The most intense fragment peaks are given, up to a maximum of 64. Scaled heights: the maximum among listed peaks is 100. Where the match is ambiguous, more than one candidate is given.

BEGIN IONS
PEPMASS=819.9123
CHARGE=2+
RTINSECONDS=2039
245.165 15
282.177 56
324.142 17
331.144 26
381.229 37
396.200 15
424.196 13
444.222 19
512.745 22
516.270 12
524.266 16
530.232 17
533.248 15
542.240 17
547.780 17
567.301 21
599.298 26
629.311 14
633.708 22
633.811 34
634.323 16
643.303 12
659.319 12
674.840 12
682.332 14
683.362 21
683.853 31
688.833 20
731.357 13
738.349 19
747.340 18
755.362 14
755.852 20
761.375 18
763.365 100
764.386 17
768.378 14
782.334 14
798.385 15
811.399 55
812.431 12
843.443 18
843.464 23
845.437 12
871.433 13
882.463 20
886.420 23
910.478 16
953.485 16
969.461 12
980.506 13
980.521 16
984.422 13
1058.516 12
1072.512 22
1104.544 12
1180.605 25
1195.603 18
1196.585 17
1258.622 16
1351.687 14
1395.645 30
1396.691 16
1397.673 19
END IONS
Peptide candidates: {"IC(+57.02)VANTHLYWHPK": "confident"}
Elemental formula: C76H111N21O18S | Mass error: -2.2 ppm | Intensity explained: 36% | Bond coverage: 9 of 12 | Protein's organism: Homo sapiens | Order not fixed by the main ion series: N5-T6, L8-Y9, P12-K13
Peak labels: [(331.144, "internal C(+57.02)VA"), (381.229, "y3"), (444.222, "b4"), (567.301, "y4"), (633.811, "y10++"), (659.319, "b6"), (674.840, "y11-NH3++"), (683.362, "y11++"), (738.349, "b12-NH3++"), (763.365, "y12++"), (811.399, "precursor-NH3++"), (843.443, "y6"), (980.506, "y7"), (1072.512, "b9"), (1195.603, "y9"), (1258.622, "b10"), (1395.645, "b11")]

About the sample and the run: Species of origin: Homo sapiens. Experimental condition: material: esophagogastric junction tissue. Peptides were generated by digestion with trypsin. Analysis was carried out on autoflex.